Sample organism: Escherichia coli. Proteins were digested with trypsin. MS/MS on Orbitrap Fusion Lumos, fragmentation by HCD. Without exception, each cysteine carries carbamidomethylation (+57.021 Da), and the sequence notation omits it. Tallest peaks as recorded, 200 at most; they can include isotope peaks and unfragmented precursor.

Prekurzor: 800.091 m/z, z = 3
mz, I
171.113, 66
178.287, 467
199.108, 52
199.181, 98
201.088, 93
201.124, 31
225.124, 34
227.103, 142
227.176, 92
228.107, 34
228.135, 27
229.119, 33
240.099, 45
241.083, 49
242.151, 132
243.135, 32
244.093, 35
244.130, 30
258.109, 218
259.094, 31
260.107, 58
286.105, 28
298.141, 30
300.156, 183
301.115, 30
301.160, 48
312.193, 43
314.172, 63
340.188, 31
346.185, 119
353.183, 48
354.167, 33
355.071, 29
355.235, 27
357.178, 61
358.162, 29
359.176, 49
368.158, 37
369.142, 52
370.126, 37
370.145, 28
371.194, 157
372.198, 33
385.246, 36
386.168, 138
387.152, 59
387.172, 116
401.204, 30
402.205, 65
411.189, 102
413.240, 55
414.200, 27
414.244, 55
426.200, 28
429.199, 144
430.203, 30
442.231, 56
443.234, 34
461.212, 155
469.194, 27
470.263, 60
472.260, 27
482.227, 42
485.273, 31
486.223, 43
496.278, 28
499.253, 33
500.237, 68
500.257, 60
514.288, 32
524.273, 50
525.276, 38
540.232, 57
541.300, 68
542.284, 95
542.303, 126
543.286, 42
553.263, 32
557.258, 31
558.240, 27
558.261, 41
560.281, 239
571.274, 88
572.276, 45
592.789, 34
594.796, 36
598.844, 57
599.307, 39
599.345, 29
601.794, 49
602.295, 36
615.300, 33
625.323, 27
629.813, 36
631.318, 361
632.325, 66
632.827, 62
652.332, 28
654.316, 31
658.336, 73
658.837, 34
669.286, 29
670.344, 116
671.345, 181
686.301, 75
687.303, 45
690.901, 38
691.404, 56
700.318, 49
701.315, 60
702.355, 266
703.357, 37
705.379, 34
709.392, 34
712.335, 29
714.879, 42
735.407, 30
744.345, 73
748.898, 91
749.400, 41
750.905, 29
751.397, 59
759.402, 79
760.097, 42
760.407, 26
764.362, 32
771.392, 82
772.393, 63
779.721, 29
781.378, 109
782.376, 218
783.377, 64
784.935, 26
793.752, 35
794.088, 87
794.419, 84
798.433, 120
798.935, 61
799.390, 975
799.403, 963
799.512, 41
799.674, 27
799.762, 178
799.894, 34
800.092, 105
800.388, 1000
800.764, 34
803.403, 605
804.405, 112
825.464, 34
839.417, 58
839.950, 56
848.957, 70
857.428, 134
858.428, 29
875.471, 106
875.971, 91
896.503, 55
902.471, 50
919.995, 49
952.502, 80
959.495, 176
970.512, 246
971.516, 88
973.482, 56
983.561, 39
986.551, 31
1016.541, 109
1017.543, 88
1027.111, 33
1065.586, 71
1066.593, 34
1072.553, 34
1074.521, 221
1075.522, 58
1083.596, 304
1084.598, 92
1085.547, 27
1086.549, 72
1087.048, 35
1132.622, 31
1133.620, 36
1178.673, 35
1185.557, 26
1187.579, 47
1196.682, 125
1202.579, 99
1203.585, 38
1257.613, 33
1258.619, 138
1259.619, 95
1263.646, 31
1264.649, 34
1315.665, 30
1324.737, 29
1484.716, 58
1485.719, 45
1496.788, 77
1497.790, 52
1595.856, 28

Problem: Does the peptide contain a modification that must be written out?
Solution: Negative.

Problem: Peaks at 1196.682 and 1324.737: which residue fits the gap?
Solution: It works out to 128.055, which fits glutamine (Q) (residue mass 128.059).

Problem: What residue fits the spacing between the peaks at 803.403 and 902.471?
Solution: Observed difference: 99.068. Matching residue: valine (V). Residue mass: 99.068.

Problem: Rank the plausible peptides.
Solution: LLSEGDELLLLQDGVTAAVDGNR
Probability: 99%
Alternatives: none

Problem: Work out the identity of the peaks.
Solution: internal-AV (171.113) | a2 (199.181) | internal-LS (201.124) | internal-EL-H2O (225.124) | b2 (227.176) | internal-LQ (242.151) | internal-EL (243.135) | internal-QD (244.093) | internal-TAA (244.130) | internal-QDG (301.115) | y3 (346.185) | internal-LLQ (355.235) | internal-LQD (357.178) | internal-DEL (358.162) | internal-VDGN (386.168) | y8²⁺ (402.205) | internal-LQDG (414.200) | y4 (461.212) | internal-LLQD (470.263) | y5 (560.281) | y12-H2O²⁺ (592.789) | y12²⁺ (601.794) | y12²⁺ M+1 (602.295) | b6 (615.300) | y6 (631.318) | y6 M+1 (632.325) | y13²⁺ (658.336) | y13²⁺ M+1 (658.837) | y7 (702.355) | y7 M+1 (703.357) | y14²⁺ (714.879) | b7 (744.345) | p-H2O³⁺ (794.088) | p-H2O³⁺ M+1 (794.419) | p³⁺ (800.092) | y8 (803.403) | y8 M+1 (804.405) | b8-H2O (839.417) | b8 (857.428) | b8 M+1 (858.428) | y9 (902.471) | b9-H2O (952.502) | y10 (959.495) | b9 (970.512) | b9 M+1 (971.516) | b10-H2O (1065.586) | b10-H2O M+1 (1066.593) | y11 (1074.521) | y11 M+1 (1075.522) | b10 (1083.596) | b10 M+1 (1084.598) | y21²⁺ (1086.549) | y21²⁺ M+1 (1087.048) | b11-H2O (1178.673) | y12-NH3 (1185.557) | b11 (1196.682) | y12 (1202.579) | y12 M+1 (1203.585) | y13 (1315.665) | b12 (1324.737) | b14 (1496.788) | b14 M+1 (1497.790) | b15 (1595.856)